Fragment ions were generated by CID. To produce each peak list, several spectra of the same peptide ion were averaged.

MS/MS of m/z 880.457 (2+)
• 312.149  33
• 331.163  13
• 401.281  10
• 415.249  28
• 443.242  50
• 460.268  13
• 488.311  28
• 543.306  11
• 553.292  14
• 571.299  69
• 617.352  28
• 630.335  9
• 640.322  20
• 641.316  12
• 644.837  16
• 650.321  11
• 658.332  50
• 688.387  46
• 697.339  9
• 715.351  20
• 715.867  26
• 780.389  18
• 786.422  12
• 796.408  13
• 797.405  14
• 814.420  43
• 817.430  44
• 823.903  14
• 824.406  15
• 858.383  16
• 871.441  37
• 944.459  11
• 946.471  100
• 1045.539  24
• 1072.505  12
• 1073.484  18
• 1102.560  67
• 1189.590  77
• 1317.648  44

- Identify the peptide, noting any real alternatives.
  {"LSEIQSGVEEAESLIR": "very strong, 99%"}

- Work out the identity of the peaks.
  312.149: b(3)-H2O | 401.281: y(3) | 415.249: a(4) | 443.242: b(4) | 488.311: y(4) | 543.306: a(5) | 553.292: b(5)-H2O | 571.299: b(5) | 617.352: y(5) | 630.335: a(6) | 640.322: b(6)-H2O | 641.316: b(6)-H2O isotope | 650.321: y(12)-H2O++ | 658.332: b(6) | 688.387: y(6) | 697.339: b(7)-H2O | 715.351: b(7) | 715.867: y(13)++ | 780.389: y(14)++ | 786.422: a(8) | 796.408: b(8)-H2O | 814.420: b(8) | 817.430: y(7) | 823.903: y(15)++ | 824.406: y(15)++ isotope | 871.441: precursor-H2O++ | 946.471: y(8) | 1045.539: y(9) | 1072.505: b(10) | 1102.560: y(10) | 1189.590: y(11) | 1317.648: y(12)

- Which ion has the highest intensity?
  The peak at m/z 946.471 is y(8): the last 8 residues (EEAESLIR), charge 1+.

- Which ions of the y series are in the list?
  y3, y4, y5, y6, y7, y8, y9, y10, y11, y12, y13, y14 and y15.